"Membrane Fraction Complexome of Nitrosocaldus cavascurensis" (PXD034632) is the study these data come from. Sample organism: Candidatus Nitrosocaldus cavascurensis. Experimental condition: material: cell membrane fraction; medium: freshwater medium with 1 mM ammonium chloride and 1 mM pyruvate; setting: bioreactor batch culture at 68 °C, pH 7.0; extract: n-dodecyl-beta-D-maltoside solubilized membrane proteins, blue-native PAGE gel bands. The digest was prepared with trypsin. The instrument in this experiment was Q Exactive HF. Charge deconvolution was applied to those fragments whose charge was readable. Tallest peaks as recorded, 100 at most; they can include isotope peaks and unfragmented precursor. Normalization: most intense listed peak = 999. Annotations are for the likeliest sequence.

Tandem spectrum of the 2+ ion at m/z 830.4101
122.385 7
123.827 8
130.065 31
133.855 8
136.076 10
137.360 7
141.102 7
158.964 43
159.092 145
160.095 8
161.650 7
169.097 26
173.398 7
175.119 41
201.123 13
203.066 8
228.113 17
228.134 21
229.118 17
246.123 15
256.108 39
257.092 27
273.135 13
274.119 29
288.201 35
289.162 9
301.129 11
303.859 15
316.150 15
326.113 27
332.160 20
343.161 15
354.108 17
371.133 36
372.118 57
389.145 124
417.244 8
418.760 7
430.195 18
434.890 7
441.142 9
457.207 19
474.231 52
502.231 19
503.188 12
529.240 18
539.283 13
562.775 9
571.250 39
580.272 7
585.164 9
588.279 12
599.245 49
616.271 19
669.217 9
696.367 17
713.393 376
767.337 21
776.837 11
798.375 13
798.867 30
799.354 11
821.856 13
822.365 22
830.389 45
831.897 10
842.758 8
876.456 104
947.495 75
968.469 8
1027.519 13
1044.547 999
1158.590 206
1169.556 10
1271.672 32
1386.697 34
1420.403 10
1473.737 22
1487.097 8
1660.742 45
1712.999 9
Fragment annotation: y1 = 175.119; y2 = 288.201; y3 = 417.244; y6 = 713.393; y7 = 876.456; y8 = 947.495; y9 = 1044.547; y10 = 1158.590; y11 = 1271.672; y12 = 1386.697; y13 = 1473.737; b2 = 274.119; b3 = 389.145; b4 = 502.231; b5 = 616.271; y6-NH3 = 696.367; y9-NH3 = 1027.519; b2-H2O = 256.108; b3-H2O = 371.133; b5-NH3 = 599.245; b7-NH3 = 767.337; a2 = 246.123; a4 = 474.231; a5 = 588.279; internal PA-CO = 141.102; internal PA = 169.097; internal DL-CO = 201.123; internal SD = 203.066; internal LN = 228.134; internal DL = 229.118; internal SDL = 316.150; internal PAY = 332.160; internal DLN = 343.161; internal SDLN = 430.195; internal PAQEI = 539.283; immonium Y = 136.076; immonium W = 159.092; immonium W M+1 = 160.095
Rank 1: WSDLNPAYPAQEIR
How sure: very strong
Molecular formula: C75H110N20O23 | Theoretical neutral mass: 1658.8053 Da | Cleavages seen: 11 of 13 | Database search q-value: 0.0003 | Protein: ABC-type phosphate transport system, periplasmic component (sphX, A0A2K5ATA2) | Protein positions: 180-193 | Measured neutral mass: 1658.806 Da